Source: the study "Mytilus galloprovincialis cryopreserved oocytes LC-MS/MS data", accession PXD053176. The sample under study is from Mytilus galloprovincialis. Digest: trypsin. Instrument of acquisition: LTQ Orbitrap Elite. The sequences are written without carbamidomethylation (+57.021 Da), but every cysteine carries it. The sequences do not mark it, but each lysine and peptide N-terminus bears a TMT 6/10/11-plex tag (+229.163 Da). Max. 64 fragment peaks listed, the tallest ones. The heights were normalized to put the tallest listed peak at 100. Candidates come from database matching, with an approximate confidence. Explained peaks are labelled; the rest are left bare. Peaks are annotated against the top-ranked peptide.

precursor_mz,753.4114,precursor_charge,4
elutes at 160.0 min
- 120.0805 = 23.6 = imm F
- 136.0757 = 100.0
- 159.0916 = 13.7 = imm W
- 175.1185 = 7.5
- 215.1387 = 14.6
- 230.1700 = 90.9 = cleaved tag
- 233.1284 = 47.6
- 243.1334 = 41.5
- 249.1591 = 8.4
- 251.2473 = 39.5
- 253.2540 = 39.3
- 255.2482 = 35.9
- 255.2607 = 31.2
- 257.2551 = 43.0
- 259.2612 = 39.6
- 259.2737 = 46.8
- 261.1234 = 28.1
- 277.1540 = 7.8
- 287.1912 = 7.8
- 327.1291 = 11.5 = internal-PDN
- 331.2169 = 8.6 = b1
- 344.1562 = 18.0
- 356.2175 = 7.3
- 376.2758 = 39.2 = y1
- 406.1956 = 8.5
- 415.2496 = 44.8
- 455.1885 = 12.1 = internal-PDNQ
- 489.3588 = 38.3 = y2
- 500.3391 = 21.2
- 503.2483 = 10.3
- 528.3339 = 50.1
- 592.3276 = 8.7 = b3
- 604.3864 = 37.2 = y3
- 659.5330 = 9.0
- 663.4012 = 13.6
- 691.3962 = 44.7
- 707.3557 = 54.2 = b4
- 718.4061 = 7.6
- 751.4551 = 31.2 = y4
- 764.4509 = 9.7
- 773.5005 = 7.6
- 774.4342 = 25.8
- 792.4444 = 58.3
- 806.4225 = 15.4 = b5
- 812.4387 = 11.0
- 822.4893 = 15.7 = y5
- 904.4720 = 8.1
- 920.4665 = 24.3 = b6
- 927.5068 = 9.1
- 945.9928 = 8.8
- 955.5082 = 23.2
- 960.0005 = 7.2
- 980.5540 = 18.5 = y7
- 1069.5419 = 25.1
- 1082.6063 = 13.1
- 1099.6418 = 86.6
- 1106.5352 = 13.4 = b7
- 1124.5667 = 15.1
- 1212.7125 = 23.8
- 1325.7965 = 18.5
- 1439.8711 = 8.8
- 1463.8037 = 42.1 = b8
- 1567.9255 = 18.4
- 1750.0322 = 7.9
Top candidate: TNFDVNWKPDNQISAAFDLK (99%)
Modified residues: only the fixed ones
Matched intensity: 30%
Bonds covered: 13 of 19
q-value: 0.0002
Protein match: Vitellinogen open beta-sheet domain-containing protein (MGAL_10B011716, A0A8B6HL13)
Residues: 934-953
Order not shown by the fragments: N2-F3, P9-I13, S14-A15
Probably co-isolated: GQLYTYNPYIEIIIPNKENIR (4+), giving y1 175.1185, b2 415.2496, b3 528.3339, b4 691.3962, b5 792.4444, b6 955.5082, y7 1099.6418, y11 1567.9255